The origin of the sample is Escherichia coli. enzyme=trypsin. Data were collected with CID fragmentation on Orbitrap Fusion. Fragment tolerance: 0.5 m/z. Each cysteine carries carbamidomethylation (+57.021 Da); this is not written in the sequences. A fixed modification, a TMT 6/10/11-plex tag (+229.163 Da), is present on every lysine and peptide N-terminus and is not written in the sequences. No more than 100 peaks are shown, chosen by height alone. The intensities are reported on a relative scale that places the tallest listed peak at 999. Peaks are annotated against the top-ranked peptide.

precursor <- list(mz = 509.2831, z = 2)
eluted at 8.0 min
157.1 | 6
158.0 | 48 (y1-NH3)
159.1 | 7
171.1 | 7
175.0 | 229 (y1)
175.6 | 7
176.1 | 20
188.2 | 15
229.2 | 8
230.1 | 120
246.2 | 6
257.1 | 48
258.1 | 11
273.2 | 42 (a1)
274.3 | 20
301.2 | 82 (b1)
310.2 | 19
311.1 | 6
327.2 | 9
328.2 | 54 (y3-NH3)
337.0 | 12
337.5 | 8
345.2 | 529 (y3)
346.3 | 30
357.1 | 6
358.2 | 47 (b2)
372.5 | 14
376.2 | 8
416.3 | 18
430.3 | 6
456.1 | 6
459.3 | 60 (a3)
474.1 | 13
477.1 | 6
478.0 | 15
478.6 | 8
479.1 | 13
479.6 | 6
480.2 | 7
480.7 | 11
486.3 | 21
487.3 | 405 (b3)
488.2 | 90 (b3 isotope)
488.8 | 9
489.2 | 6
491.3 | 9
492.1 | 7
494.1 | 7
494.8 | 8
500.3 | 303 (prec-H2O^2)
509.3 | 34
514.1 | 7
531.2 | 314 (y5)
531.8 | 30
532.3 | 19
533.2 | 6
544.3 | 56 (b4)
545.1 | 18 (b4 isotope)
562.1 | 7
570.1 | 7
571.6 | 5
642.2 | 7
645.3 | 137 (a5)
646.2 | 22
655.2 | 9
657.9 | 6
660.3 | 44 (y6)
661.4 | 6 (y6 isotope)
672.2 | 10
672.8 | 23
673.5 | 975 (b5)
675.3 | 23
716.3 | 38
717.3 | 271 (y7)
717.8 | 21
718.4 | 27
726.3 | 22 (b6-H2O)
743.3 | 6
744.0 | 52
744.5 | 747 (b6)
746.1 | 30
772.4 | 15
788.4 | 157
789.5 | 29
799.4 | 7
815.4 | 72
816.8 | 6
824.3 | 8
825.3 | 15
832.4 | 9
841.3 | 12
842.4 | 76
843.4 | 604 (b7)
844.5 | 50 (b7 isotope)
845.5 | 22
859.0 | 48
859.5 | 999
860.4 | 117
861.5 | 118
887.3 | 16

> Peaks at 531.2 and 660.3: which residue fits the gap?
Gap: 129.1 | Match: glutamate (E) | Residue mass: 129.0

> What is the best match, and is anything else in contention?
#1 AGEGEAVR | 99%

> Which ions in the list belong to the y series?
y1, y3, y5, y6 and y7.

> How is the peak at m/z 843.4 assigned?
m/z 843.4 represents b7, namely the first 7 residues (AGEGEAV), charge 1+.

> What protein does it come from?
Fumarate hydratase class I, aerobic (fumA, Q8X4P8), residues 353 to 360.

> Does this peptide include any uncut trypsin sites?
None were missed.